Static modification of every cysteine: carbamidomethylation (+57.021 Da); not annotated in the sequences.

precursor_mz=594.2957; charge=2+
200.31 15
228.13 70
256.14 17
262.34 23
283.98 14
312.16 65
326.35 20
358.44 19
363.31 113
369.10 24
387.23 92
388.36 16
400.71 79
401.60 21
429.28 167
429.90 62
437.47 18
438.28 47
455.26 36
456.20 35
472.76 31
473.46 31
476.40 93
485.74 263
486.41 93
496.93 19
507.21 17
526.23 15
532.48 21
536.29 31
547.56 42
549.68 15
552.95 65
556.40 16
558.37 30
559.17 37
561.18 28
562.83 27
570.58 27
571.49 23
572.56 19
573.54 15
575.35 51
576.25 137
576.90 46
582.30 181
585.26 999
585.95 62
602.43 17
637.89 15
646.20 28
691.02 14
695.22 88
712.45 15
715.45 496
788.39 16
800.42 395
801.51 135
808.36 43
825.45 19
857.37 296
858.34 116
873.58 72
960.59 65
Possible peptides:
* DTLGPNGNMIR (85%)
Monoisotopic mass: 1186.5765 Da
Backbone bonds with an ion: 3 of 10
Neutral mass: 1186.577 Da
Order not fixed by the main ion series: D1-T2, P5-R11
Marked peaks: [(585.26, "precursor-18(2+)"), (486.41, "y9(2+)"), (387.23, "b4"), (312.16, "b3-18"), (429.90, "y8(2+)"), (369.10, "b4-18"), (388.36, "b4+i")]

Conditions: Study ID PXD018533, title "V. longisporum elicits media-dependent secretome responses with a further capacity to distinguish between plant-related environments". Sample: Verticillium longisporum. Sample conditions: strain: Vl43; material: culture supernatant (exoproteome); medium: simulated xylem medium; time: 4 days in test medium after 4 days pre-culture. The sample was digested using trypsin. Fragmentation was carried out by CID, with LTQ Orbitrap Velos as the instrument. Fragment masses are of low resolution, good to about 0.5 m/z.